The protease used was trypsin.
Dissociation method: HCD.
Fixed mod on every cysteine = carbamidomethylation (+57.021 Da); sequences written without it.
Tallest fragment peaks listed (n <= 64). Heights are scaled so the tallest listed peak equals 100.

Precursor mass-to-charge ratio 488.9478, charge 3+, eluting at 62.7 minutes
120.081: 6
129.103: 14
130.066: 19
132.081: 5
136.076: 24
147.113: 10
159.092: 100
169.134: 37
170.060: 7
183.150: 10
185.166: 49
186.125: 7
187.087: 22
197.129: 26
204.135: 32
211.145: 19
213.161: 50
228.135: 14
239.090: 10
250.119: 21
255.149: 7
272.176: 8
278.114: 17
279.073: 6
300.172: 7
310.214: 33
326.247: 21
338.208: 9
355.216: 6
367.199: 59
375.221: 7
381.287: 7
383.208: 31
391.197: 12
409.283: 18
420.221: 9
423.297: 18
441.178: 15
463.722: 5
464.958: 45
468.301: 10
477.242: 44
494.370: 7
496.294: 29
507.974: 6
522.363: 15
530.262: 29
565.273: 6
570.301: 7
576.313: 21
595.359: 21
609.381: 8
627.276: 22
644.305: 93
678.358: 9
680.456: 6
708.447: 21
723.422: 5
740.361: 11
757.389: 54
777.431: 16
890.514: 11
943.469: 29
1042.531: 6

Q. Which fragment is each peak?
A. 129.10 y1-H2O; 136.08 Y immonium; 147.11 y1; 159.09 W immonium; 169.13 PV-CO internal; 183.15 LP-CO internal; 185.17 a2; 186.13 y2-H2O; 197.13 PV internal; 204.14 y2; 211.15 LP internal; 213.16 b2; 228.14 LN internal; 250.12 NY-CO internal; 272.18 WL-CO internal; 278.11 NY internal; 300.17 WL internal; 310.21 VLP internal; 326.25 b3; 367.20 y3; 383.21 PVW internal; 391.20 LNY internal; 409.28 VLPV internal; 423.30 b4; 441.18 NYY internal; 463.72 y7-NH3++; 494.37 a5; 496.29 LPVW internal; 522.36 b5; 530.26 y4; 570.30 y9++; 627.28 y5-NH3; 644.31 y5; 680.46 a6; 708.45 b6; 740.36 y6-NH3; 757.39 y6; 943.47 y7; 1042.53 y8

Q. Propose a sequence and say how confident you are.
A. IVLPVWLNYYGK (0.99)

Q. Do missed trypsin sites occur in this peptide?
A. Missed cleavages: none.